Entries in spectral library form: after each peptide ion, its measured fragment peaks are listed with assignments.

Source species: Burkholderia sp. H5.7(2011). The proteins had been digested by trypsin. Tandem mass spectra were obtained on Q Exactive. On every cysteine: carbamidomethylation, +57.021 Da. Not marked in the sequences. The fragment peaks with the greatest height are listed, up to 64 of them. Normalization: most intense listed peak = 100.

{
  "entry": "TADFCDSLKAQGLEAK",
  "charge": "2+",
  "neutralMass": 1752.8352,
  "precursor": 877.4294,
  "msms": [[129.103, 46, "y(1)-H2O"], [130.087, 19, "y(1)-NH3"], [133.044, 9, "immonium C(cam)"], [145.097, 33, "a(2)"], [147.113, 40, "y(1)"], [173.092, 34, "b(2)"], [175.120, 9], [200.139, 12, "y(2)-H2O"], [218.150, 73, "y(2)"], [235.107, 15, "int. DF-CO"], [263.103, 6, "int. DF"], [270.109, 7, "b(3)-H2O"], [276.065, 9, "int. CD"], [288.119, 100, "b(3)"], [308.108, 7, "int. FC"], [329.182, 26, "y(3)-H2O"], [334.141, 6, "int. ADF"], [347.193, 24, "y(3)"], [407.194, 20, "a(4)"], [423.133, 14, "int. DFC"], [435.189, 15, "b(4)"], [498.308, 9], [517.301, 43, "y(5)"], [538.161, 7, "int. DFCD"], [548.234, 6], [595.226, 6], [627.348, 16, "y(6)-H2O"], [628.336, 14, "y(6)-NH3"], [645.355, 24, "y(6)"], [660.336, 22, "y(12)^2+"], [698.388, 10, "y(7)-H2O"], [710.243, 10, "b(6)"], [716.395, 71, "y(7)"], [733.870, 49, "y(13)^2+"], [735.398, 8], [763.389, 17], [779.267, 6, "b(7)-H2O"], [791.386, 42, "y(14)^2+"], [797.273, 6, "b(7)"], [826.901, 10, "y(15)^2+"], [834.501, 7], [844.491, 48, "y(8)"], [868.452, 38], [868.940, 35], [892.346, 7, "b(8)-H2O"], [910.360, 7, "b(8)"], [917.517, 6], [919.512, 8], [957.576, 19, "y(9)"], [996.454, 7], [997.453, 8], [1044.606, 38, "y(10)"], [1091.473, 7], [1109.502, 14, "b(10)"], [1159.634, 46, "y(11)"], [1237.565, 12, "b(11)"], [1238.542, 8], [1302.630, 7, "y(12)-NH3"], [1319.664, 41, "y(12)"], [1357.712, 7], [1466.724, 10, "y(13)"], [1536.702, 11, "b(14)"], [1537.686, 7], [1581.760, 10, "y(14)"]]
}
Match probability: 99%

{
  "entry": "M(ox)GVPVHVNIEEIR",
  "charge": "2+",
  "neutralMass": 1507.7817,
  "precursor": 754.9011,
  "msms": [[110.072, 9, "immonium H"], [129.103, 5], [141.066, 5, "b(2)-CH4SO"], [158.092, 3, "y(1)-NH3"], [169.134, 8], [175.119, 17, "y(1)"], [197.129, 3], [205.064, 31, "b(2)"], [209.140, 3], [211.144, 3], [212.104, 6], [212.140, 3], [237.134, 4], [240.135, 13, "b(3)-CH4SO"], [246.156, 3], [276.138, 15, "a(3)"], [286.122, 3, "b(3)-H2O"], [288.203, 20, "y(2)"], [304.133, 52, "b(3)"], [306.133, 3], [334.187, 7, "int. PVH"], [411.261, 4], [417.249, 4, "y(3)"], [429.217, 4], [433.255, 3, "int. VPVH"], [495.329, 3], [505.277, 15, "y(8)^2+"], [505.777, 31], [538.336, 11], [546.289, 4, "y(4)"], [547.294, 4], [560.302, 6], [573.314, 3, "b(6)-CH4SO"], [594.832, 3], [595.326, 3], [603.337, 17, "y(10)^2+"], [603.838, 60], [637.310, 3, "b(6)"], [638.314, 3], [653.371, 7], [659.377, 3, "y(5)"], [660.381, 3, "int. PVHVNI"], [709.380, 3], [709.891, 5], [722.898, 3, "p-CH4SO^2+"], [723.402, 34], [724.392, 3], [738.443, 3], [746.393, 3, "p-NH3^2+"], [749.604, 3], [761.411, 3], [773.416, 20, "y(6)"], [872.483, 14, "y(7)"], [873.489, 22], [897.473, 3], [919.476, 4], [1009.542, 14, "y(8)"], [1010.547, 28], [1109.613, 7], [1158.596, 3], [1189.651, 4], [1205.666, 31, "y(10)"], [1206.669, 100], [1222.606, 3]]
}
Match probability: 99%

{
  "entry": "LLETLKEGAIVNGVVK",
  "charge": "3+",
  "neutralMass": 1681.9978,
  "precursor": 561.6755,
  "msms": [[120.081, 14], [129.103, 61, "y(1)-H2O"], [130.087, 11, "y(1)-NH3"], [136.076, 9], [143.118, 41], [147.113, 24, "y(1)"], [159.092, 14], [169.134, 7], [171.113, 28], [173.129, 7, "y(3)^2+"], [175.119, 10], [185.165, 7], [187.145, 7, "int. TL-CO"], [197.129, 9, "int. TL-H2O"], [199.181, 100, "a(2)"], [201.123, 6], [213.087, 9, "int. ET-H2O"], [215.140, 8, "int. TL"], [227.176, 31, "b(2)"], [230.130, 8], [231.097, 5, "int. ET"], [242.151, 8, "int. GAI"], [242.187, 9, "int. LK"], [243.133, 7, "int. LE"], [246.182, 19, "y(2)"], [258.125, 7], [271.140, 9, "int. VNG"], [272.173, 15], [326.171, 10, "int. LET-H2O"], [344.182, 8, "int. LET"], [370.209, 6, "int. VNGV"], [402.272, 9, "y(4)"], [432.187, 6], [464.262, 13], [499.289, 10, "y(5)-NH3"], [516.315, 20, "y(5)"], [557.337, 21, "y(11)^2+"], [579.288, 14], [583.310, 8], [601.323, 6], [613.881, 8, "y(12)^2+"], [615.384, 30, "y(6)"], [664.402, 13, "y(13)^2+"], [694.315, 37], [710.914, 6, "b(14)-NH3^2+"], [719.918, 23, "y(14)-H2O^2+"], [728.470, 10, "y(7)"], [728.924, 38, "y(14)^2+"], [745.429, 5], [785.467, 18, "y(15)^2+"], [793.447, 12], [799.510, 7, "y(8)"], [822.413, 8], [824.451, 5], [842.460, 6], [856.527, 39, "y(9)"], [880.396, 24], [904.477, 7], [951.433, 42], [955.545, 8, "b(9)"], [967.558, 7, "y(10)-H2O"], [985.569, 44, "y(10)"], [1008.543, 8], [1113.663, 14, "y(11)"]]
}
Match probability: 99%